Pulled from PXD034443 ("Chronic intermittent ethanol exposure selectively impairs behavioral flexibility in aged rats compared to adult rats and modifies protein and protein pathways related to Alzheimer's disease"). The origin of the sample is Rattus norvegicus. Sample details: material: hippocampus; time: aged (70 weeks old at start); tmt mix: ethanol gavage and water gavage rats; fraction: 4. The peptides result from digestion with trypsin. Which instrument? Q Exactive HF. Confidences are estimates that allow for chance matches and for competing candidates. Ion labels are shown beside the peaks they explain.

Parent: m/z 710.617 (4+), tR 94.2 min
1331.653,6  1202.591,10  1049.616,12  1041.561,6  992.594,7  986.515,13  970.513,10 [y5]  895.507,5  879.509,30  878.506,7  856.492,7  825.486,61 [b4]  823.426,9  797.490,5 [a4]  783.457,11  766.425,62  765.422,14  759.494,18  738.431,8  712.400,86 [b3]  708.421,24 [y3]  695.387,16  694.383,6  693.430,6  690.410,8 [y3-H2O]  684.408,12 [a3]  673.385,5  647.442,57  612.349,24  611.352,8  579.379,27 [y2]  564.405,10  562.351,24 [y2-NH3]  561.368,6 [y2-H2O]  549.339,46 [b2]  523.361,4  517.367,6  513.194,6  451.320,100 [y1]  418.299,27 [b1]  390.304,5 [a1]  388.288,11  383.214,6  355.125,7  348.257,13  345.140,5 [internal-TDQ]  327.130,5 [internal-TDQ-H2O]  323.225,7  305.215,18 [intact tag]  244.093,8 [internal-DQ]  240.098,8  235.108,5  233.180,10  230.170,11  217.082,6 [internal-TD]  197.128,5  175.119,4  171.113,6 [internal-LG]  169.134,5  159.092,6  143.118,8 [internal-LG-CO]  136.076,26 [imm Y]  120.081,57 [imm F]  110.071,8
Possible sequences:
* [TMTpro]-LMYIC[Carbamidomethyl]TDQLGLEQDFEQK[TMTpro]: highly likely, 90%
Modifications: a TMTpro tag on the N-terminus, carbamidomethylation on C5 and a TMTpro tag on K18
Monoisotopic mass: 2838.4429 Da
Bonds covered: 8 of 17
Protein match: Rho GTPase-activating protein 5 (Arhgap5, A6HBI5)
Neutral mass: 2838.439 Da
Residues whose order the peaks leave open: C5-Q13, D14-F15